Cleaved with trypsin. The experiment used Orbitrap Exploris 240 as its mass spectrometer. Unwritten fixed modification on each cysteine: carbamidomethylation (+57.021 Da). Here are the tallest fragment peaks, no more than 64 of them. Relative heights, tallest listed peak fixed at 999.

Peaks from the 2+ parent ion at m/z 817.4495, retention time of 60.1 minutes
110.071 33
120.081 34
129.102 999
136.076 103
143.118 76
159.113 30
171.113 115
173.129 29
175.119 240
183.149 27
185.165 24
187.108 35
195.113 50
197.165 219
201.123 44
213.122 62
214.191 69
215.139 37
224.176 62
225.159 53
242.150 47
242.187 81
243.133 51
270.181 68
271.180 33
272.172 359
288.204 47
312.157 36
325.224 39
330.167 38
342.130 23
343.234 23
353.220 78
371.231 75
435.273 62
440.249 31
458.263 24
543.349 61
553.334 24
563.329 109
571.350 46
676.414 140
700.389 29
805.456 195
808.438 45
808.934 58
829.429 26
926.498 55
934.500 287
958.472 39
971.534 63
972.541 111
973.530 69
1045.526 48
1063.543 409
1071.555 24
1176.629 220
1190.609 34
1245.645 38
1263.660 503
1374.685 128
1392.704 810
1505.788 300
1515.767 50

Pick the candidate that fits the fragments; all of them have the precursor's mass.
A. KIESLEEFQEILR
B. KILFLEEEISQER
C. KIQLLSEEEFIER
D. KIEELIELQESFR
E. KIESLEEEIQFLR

Pick E, KIESLEEEIQFLR. b and y ions that find a matching peak: 15 for A, 4 for B, 4 for C, 6 for D and 20 for E.

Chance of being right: 0.90
Peak labels: 120.081 (immonium F); 173.129 (internal SL-CO); 175.119 (y1); 201.123 (internal SL); 214.191 (a2); 215.139 (internal IE-CO); 224.176 (b2-H2O); 225.159 (b2-NH3); 242.150 (internal IQ); 242.187 (b2); 243.133 (internal IE); 271.180 (y2-NH3); 288.204 (y2); 312.157 (internal IES-H2O); 330.167 (internal IES); 343.234 (a3); 353.220 (b3-H2O); 371.231 (b3); 435.273 (y3); 440.249 (b4-H2O); 458.263 (b4); 543.349 (a5); 553.334 (b5-H2O); 563.329 (y4); 571.350 (b5); 676.414 (y5); 700.389 (b6); 805.456 (y6); 808.438 (precursor-H2O++); 808.934 (precursor-NH3++); 829.429 (b7); 934.500 (y7); 958.472 (b8); 1045.526 (y8-H2O); 1063.543 (y8); 1071.555 (b9); 1176.629 (y9); 1245.645 (y10-H2O); 1263.660 (y10); 1374.685 (y11-H2O); 1392.704 (y11); 1505.788 (y12)